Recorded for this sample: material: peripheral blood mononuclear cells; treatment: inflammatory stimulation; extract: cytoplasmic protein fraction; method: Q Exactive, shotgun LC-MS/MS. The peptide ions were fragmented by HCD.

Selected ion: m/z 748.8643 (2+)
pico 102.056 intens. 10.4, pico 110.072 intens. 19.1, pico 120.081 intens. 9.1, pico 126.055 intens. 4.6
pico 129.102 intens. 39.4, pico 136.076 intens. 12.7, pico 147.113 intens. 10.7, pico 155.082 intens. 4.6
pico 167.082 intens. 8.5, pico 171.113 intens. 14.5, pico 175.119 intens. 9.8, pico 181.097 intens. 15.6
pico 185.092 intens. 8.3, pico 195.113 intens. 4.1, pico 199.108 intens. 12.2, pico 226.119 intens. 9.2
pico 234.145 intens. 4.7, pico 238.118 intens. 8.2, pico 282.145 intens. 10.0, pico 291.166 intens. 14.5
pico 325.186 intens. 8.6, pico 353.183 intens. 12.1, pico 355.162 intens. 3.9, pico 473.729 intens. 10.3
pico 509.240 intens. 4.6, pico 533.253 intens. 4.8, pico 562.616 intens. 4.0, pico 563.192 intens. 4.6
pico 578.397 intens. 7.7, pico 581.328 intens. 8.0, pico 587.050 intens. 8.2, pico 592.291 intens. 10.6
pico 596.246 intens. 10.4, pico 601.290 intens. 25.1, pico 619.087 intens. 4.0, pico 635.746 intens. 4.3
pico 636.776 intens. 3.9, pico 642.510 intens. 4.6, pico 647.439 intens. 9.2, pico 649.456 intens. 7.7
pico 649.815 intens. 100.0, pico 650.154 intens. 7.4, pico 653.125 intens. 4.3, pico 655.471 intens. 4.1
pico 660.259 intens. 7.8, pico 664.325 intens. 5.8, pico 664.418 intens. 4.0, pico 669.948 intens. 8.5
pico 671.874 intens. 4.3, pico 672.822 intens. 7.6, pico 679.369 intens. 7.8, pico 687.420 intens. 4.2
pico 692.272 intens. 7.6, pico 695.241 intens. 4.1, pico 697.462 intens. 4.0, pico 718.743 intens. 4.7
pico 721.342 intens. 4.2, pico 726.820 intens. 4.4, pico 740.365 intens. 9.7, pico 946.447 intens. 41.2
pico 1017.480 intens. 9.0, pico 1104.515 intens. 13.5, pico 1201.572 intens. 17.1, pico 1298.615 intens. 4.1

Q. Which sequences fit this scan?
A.
  PTPPSAPQEATEGSK - 0.99

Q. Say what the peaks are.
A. E immonium = 102.056; y1-H2O+ = 129.102; y1+ = 147.113; internal-PS-H2O = 167.082; a2+ = 171.113; b2-H2O+ = 181.097; internal-PS = 185.092; internal-PP = 195.113; b2+ = 199.108; internal-PQ = 226.119; y2+ = 234.145; internal-PPS = 282.145; y3+ = 291.166; internal-PPSA = 353.183; internal-PQE = 355.162; y9++ = 473.729; y10++ = 509.240; y6+ = 592.291; y12++ = 601.290; y13++ = 649.815; y7+ = 721.342; y9+ = 946.447; y10+ = 1017.480; y11+ = 1104.515; y12+ = 1201.572; y13+ = 1298.615

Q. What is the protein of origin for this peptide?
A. Serine/threonine-protein phosphatase 6 regulatory subunit 1 (PPP6R1, Q9UPN7), residues 773 to 787.

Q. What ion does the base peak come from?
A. The annotation at m/z 649.815 is y13++, which stands for the last 13 residues (PPSAPQEATEGSK), charge 2+.

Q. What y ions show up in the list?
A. y1, y2, y3, y6, y7, y9, y10, y11, y12 and y13.